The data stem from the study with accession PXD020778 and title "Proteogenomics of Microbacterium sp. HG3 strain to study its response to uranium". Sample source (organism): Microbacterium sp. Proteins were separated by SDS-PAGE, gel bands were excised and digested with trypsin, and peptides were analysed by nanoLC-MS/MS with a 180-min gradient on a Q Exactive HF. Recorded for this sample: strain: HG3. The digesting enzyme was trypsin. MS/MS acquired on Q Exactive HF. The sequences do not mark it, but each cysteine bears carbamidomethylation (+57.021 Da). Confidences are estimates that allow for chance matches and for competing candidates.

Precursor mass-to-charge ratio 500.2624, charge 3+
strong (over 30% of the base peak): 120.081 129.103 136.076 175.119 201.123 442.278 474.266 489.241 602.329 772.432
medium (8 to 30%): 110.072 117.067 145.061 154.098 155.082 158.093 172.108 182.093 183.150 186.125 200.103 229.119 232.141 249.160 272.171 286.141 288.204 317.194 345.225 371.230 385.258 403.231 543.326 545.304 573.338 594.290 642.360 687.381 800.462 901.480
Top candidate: SGGKTYFNTTPLGR
Certainty: almost certain
PTMs: none | Molecular formula: C66H103N19O21 | Calculated monoisotopic mass: 1497.7576 Da | Bonds covered: 7 of 13 | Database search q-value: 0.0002 | Measured neutral mass: 1497.765 Da
Assignments: {"117.07": "a2", "120.08": "F immonium", "136.08": "Y immonium", "145.06": "b2", "158.09": "y1-NH3", "175.12": "y1", "232.14": "y2", "345.23": "y3", "442.28": "y4", "543.33": "y5", "594.29": "b6"}